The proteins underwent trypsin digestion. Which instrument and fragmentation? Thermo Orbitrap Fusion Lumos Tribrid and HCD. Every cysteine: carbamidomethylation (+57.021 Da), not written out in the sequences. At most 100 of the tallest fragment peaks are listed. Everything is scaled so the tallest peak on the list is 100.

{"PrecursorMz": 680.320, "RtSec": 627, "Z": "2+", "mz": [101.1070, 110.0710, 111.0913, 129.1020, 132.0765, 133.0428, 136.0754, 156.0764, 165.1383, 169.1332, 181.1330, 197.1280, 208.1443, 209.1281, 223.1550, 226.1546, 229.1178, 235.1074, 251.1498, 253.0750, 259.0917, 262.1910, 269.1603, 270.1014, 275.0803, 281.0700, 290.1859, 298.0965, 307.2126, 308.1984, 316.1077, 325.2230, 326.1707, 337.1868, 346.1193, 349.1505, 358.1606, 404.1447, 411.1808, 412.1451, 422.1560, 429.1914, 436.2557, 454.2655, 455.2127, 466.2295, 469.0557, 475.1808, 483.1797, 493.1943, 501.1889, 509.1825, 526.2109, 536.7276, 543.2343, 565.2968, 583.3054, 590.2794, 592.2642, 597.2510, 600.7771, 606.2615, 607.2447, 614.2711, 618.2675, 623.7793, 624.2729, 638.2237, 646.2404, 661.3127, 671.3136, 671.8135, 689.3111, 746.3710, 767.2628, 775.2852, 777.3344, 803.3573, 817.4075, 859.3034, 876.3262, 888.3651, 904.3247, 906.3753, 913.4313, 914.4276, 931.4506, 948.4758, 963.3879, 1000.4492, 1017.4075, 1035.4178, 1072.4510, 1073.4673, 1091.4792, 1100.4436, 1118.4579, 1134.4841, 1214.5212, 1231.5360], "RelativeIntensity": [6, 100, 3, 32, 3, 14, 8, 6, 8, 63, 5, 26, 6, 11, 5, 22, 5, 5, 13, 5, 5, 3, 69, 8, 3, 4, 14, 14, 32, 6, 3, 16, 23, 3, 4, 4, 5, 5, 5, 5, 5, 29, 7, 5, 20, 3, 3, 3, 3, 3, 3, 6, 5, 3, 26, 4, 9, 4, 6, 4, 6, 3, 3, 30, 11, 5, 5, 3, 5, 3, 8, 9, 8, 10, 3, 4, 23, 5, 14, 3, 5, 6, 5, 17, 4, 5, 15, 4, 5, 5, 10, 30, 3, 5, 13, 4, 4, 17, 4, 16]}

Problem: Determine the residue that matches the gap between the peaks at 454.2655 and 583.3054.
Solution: Observed difference: 129.0399. Matching residue: glutamate (E). Residue mass: 129.0426.

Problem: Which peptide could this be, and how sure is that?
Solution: KPVEEYANCHL
Certainty: 0.99

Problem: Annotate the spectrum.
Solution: a1+ = 101.11, immonium H = 110.07, immonium C(cam) = 133.04, immonium Y = 136.08, internal-PV-CO = 169.13, internal-PV = 197.13, b2-H2O+ = 208.14, b2-NH3+ = 209.13, b2+ = 226.15, internal-VE = 229.12, internal-YA = 235.11, y2-H2O+ = 251.15, internal-EE = 259.09, y2+ = 269.16, internal-CH-CO = 270.10, internal-NC = 275.08, internal-CH = 298.10, b3-H2O+ = 307.21, b3-NH3+ = 308.20, b3+ = 325.22, internal-PVE = 326.17, internal-ANC = 346.12, internal-YAN = 349.15, internal-VEE = 358.16, internal-EEY-H2O = 404.14, y3-H2O+ = 411.18, internal-EEY = 422.16, y3+ = 429.19, b4-H2O+ = 436.26, b4+ = 454.27, internal-PVEE = 455.21, b8++ = 466.23, internal-ANCH = 483.18, internal-EEYA = 493.19, internal-YANC = 509.18, y4-NH3+ = 526.21, y4+ = 543.23, b5-H2O+ = 565.30, b5+ = 583.31, b10-NH3++ = 606.26, y5+ = 614.27, parent-H2O++ = 671.31, parent-NH3++ = 671.81, internal-PVEEYA = 689.31, b6+ = 746.37, y6+ = 777.33, b7+ = 817.41, y7-H2O+ = 888.37, y7+ = 906.38, b8-H2O+ = 913.43, b8-NH3+ = 914.43, b8+ = 931.45, y8-H2O+ = 1017.41, y8+ = 1035.42, b9-H2O+ = 1073.47, b9+ = 1091.48, y9+ = 1134.48, y10-NH3+ = 1214.52, y10+ = 1231.54

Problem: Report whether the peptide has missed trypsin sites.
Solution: Zero.

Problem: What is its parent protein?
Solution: Serotransferrin (TF, P02787), residues 588 to 598.

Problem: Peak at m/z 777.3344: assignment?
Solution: Ion y6+ is the peak at m/z 777.3344: the last 6 residues (YANCHL), charge 1+.